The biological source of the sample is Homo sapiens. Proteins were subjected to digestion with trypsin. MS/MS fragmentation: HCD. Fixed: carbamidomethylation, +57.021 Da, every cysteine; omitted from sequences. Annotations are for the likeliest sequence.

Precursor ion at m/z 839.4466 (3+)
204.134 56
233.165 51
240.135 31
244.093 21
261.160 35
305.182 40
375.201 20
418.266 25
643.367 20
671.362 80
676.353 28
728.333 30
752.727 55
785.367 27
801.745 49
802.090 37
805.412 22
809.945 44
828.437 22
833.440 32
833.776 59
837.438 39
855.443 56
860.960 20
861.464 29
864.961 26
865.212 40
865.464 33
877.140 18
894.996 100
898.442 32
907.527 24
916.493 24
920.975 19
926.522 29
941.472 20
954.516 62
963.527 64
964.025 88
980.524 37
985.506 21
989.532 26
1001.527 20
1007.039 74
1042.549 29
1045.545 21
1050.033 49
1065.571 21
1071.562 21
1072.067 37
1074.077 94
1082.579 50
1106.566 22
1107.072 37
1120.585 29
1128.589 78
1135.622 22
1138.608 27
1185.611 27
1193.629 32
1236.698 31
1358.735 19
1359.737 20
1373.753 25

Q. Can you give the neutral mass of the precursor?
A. Neutral mass: 2515.318 Da; formula: (m/z − 1.00728) × 3.

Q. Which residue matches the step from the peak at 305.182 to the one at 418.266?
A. Measured gap 113.084 versus residue mass 113.084: a match to leucine or isoleucine (L/I).

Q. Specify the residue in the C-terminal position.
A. Residue: lysine (K).

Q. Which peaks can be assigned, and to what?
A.
ion	m/z
y2 +GK	204.13
y3 +T	305.18
y4 +L	418.27
y6 +EE	676.35
y12	1358.74
y14++ +FL	809.95
y16++ +GI	895.00
y17++ +H	963.53
y18++ +S	1007.04
y19++ +E	1071.56
y20++ +N	1128.59
y20+++	752.73
y21+++ +F	801.75
b2 +LF	261.16
b3 +N	375.20
b6 +ESH	728.33
b7 +G	785.37
b8 +I	898.44
b16++	920.98
b17++ +E	985.51
b18++ +E	1050.03
b19++ +L	1106.57
b21++ +TG	1185.61
y9-H2O	1042.55
y12-NH3++	671.36
y17-H2O++	954.52
a2	233.17
parent-H2O+++	833.44
parent-NH3+++	833.78
NE internal	244.09
y17++ iso1	964.03
y19++ iso1	1072.07
b19++ iso1	1107.07
y12 iso1	1359.74

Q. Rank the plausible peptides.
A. {"LFNESHGIFLGLQRIDEELTGK": "99%"}